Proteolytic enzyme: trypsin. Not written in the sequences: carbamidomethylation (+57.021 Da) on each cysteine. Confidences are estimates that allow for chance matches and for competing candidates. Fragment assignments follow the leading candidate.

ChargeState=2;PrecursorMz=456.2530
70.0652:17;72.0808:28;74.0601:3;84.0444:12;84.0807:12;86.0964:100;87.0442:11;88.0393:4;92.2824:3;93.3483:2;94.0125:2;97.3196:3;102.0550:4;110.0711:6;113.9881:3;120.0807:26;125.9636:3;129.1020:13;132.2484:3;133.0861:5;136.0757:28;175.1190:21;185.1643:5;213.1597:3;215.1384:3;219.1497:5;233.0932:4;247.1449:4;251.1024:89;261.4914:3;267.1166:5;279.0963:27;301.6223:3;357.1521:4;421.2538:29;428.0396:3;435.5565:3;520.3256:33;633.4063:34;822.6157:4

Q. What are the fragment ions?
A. immonium V 72.08; immonium L/I 86.10; a1 88.04; immonium F 120.08; immonium Y 136.08; y1 175.12; internal-LV-CO 185.16; internal-LV 213.16; internal-VF-CO 219.15; internal-VF 247.14; a2 251.10; b2 279.10; y3 421.25; y4 520.33; y5 633.41

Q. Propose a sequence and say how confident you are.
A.
- DYLVFVR	strong